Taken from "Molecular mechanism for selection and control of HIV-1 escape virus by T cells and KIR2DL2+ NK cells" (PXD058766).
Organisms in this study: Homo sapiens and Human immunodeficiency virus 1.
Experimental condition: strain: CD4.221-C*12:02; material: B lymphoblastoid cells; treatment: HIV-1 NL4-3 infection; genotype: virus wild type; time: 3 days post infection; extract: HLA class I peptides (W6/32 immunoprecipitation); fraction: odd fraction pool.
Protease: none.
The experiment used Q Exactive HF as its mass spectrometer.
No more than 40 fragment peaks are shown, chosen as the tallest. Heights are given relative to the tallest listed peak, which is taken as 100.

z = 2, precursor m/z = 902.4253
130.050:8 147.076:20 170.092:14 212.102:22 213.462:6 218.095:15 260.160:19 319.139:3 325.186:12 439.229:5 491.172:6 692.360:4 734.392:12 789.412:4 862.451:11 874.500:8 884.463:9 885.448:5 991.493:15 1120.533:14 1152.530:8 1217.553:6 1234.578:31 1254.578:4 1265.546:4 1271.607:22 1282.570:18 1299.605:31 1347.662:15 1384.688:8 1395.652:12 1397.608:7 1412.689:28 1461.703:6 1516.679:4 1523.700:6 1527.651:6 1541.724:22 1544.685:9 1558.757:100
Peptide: NMPNLNEEQRNGFIQ
Probability correct: 0.99
Molecular formula: C75H118N24O26S
Calculated mass: 1802.8370 Da
Precursor mass error: -0.5 ppm
Explained intensity: 64%
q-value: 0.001
Organism: Staphylococcus aureus
Precursor neutral mass: 1802.836 Da
Order not fixed by the main ion series: N1-M2, R10-G12
Labelled peaks: y1-17 (130.050), y1 (147.076), internal PN (212.102), a2 (218.095), y2 (260.160), internal NGF (319.139), internal PNL (325.186), internal PNLN (439.229), y6 (734.392), y7 (862.451), y8 (991.493), y9 (1120.533), y10-17 (1217.553), y10 (1234.578), y11 (1347.662), b12 (1397.608), y12 (1461.703), b13-17 (1527.651), y13-17 (1541.724), b13 (1544.685), y13 (1558.757)